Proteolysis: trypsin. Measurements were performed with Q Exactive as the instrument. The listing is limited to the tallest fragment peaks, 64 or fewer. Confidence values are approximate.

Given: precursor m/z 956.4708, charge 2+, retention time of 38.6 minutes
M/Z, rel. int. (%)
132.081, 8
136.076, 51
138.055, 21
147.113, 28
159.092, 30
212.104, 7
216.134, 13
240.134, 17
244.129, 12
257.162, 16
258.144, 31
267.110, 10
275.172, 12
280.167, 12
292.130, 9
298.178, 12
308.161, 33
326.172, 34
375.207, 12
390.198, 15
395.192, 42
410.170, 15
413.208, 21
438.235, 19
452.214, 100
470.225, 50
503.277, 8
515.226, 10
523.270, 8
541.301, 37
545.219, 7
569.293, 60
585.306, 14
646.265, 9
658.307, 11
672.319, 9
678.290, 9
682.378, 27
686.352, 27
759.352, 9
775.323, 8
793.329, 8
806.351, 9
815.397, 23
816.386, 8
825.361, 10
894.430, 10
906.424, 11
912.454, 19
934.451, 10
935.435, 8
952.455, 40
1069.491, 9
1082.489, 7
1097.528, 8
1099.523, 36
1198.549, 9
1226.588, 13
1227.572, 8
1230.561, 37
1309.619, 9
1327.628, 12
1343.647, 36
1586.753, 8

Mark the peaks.
452.214 = b5-H2O+; 569.293 = b6+; 136.076 = Imm-Y; 470.225 = b5+; 395.192 = b4-H2O+; 952.455 = y7+; 541.301 = a6+; 1230.561 = y9+; 1099.523 = y8+; 1343.647 = y10+; 326.172 = b3+; 308.161 = b3-H2O+; 258.144 = y2-NH3+; 147.113 = y1+; 686.352 = y5+; 682.378 = b7+; 815.397 = y6+; 413.208 = b4+; 438.235 = y3+; 257.162 = y2-H2O+; 585.306 = y4+; 1226.588 = b11+; 1327.628 = b12+; 244.129 = SGV internal; 298.178 = a3+; 275.172 = y2+; 267.110 = HE internal; 515.226 = FHET internal; 934.451 = y7-H2O+; 292.130 = YQ internal; 1309.619 = b12-H2O+; 935.435 = y7-NH3+; 1082.489 = y8-NH3+; 545.219 = MFHE internal

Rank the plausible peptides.
(-17.03)-QTISGVIMFHETFYQK
Confidence: 0.99
Next best: none

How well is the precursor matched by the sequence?
Computed m/z 956.4691, giving +1.8 ppm error.

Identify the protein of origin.
Fructose-bisphosphate aldolase (M513_00518, A0A085MNM9), residues 103 to 118.